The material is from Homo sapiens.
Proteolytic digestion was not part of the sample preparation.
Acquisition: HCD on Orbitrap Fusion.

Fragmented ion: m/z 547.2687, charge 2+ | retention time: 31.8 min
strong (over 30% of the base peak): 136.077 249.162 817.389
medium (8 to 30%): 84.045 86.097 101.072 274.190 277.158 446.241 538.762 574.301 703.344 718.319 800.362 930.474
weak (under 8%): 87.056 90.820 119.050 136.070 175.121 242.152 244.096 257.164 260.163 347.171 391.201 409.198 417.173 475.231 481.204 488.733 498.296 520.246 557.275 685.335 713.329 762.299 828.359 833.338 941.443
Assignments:
84.045	imm E-H2O
86.097	imm L/I
87.056	imm N
101.072	imm Q
136.077	imm Y
244.096	internal NE
249.162	a2+
257.164	y2-NH3+
274.190	y2+
277.158	b2+
391.201	b3+
409.198	y7++
446.241	y4+
488.733	b8++
520.246	b4+
538.762	precursor-NH3++
557.275	y5-NH3+
574.301	y5+
685.335	y6-H2O+
703.344	y6+
800.362	y7-NH3+
817.389	y7+
930.474	y8+
First choice: YLNEQGDRV
Probability correct: 0.99
Alternatives: none found
Modifications: none | Explained intensity: 84% | Backbone bonds with an ion: 7 of 8 | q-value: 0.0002